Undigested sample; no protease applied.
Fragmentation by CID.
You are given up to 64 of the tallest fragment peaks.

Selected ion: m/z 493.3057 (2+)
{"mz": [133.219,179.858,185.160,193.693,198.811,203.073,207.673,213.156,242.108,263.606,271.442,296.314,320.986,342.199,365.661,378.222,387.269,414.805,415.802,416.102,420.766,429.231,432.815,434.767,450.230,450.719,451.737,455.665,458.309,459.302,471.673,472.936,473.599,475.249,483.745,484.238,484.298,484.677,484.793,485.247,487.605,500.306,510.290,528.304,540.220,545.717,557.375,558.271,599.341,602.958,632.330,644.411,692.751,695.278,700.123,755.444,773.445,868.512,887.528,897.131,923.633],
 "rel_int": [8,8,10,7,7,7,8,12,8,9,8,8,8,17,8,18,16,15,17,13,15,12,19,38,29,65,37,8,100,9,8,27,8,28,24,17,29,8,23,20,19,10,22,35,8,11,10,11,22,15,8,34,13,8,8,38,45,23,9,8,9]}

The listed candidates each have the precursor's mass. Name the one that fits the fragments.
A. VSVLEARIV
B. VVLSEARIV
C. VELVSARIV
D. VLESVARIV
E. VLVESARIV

The answer is VLESVARIV, option D.

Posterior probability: 0.99
Peak labels: b2 at 213.156; b3 at 342.199; b7²⁺ at 378.222; y3 at 387.269; b4 at 429.231; b8²⁺ at 434.767; y4 at 458.309; prec-H2O²⁺ at 484.298; prec-NH3²⁺ at 484.793; a5 at 500.306; b5-H2O at 510.290; b5 at 528.304; y5 at 557.375; b6 at 599.341; y6 at 644.411; b7 at 755.444; y7 at 773.445; b8 at 868.512